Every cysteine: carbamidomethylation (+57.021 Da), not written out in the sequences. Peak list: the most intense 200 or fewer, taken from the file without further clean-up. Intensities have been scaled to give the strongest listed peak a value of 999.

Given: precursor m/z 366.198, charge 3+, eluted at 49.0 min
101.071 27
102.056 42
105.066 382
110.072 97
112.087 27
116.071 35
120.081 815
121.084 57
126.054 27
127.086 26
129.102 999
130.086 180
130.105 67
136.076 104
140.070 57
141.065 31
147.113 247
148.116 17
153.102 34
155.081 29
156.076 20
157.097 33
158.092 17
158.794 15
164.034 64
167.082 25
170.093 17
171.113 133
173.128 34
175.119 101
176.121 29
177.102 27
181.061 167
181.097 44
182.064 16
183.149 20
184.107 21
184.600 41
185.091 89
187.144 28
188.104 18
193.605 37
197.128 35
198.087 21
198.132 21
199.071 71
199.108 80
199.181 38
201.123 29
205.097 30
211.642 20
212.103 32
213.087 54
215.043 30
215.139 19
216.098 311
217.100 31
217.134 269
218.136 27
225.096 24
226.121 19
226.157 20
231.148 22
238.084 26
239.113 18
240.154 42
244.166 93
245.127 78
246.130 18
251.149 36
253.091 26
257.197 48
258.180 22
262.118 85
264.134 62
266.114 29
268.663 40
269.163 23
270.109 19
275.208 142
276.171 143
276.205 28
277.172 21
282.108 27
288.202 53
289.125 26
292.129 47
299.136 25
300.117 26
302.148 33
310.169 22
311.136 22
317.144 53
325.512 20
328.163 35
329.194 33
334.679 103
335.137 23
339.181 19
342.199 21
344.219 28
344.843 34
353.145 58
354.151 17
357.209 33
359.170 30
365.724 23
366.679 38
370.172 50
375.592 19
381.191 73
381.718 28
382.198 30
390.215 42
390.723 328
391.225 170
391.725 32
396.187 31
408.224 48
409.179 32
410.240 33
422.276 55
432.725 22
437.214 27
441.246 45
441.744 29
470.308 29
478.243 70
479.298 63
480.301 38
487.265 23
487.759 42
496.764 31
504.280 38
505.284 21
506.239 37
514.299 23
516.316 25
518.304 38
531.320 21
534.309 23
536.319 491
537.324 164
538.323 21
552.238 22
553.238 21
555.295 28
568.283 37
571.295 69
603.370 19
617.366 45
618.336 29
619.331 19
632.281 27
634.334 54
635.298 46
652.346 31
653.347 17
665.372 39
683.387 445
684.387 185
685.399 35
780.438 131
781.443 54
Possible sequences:
* SQTPFGGFKK (prob. 99%)
Calculated mass: 1095.5713 Da
Bond coverage: 8 of 9
Observed mass: 1095.572 Da
Residues the ladder does not order: S1-Q2
Peaks accounted for:
| m/z | ion |
|---|---|
| 147.113 | y1+ +K |
| 275.208 | y2+ +K |
| 422.276 | y3+ +F |
| 211.642 | y3++ |
| 479.298 | y4+ +G |
| 240.154 | y4++ |
| 536.319 | y5+ +G |
| 268.663 | y5++ |
| 683.387 | y6+ +F |
| 342.199 | y6++ |
| 780.438 | y7+ +P |
| 390.723 | y7++ |
| 441.246 | y8++ +T |
| 216.098 | b2+ +SQ |
| 317.144 | b3+ +T |
| 129.102 | y1-H2O+ |
| 130.086 | y1-NH3+ |
| 257.197 | y2-H2O+ |
| 258.180 | y2-NH3+ |
| 496.764 | y9-NH3++ |
| 198.087 | b2-H2O+ |
| 199.071 | b2-NH3+ |
| 299.136 | b3-H2O+ |
| 300.117 | b3-NH3+ |
| 396.187 | b4-H2O+ |
| 188.104 | a2+ |
| 262.118 | int(FGG) |
| 302.148 | int(PFG) |
| 359.170 | int(PFGG) |
| 390.215 | int(GGFK) |
| 506.239 | int(PFGGF) |
| 634.334 | int(PFGGFK) |
| 101.071 | immonium Q |
| 120.081 | immonium F |
| 121.084 | immonium F 13C |
| 130.105 | y1-H2O+ 13C |
| 148.116 | y1+ 13C |
| 217.100 | b2+ 13C |
| 269.163 | y5++ 13C |
| 391.225 | y7++ 13C |
| 391.725 | y7++ 13C2 |
| 441.744 | y8++ 13C |
| 480.301 | y4+ 13C |
| 537.324 | y5+ 13C |
| 538.323 | y5+ 13C2 |
| 684.387 | y6+ 13C |
| 781.443 | y7+ 13C |

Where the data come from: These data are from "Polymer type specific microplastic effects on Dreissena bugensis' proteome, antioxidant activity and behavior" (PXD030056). organism=Dreissena rostriformis bugensis. Recorded for this sample: material: digestive gland. The sample was digested using trypsin. Acquired on Q Exactive HF-X.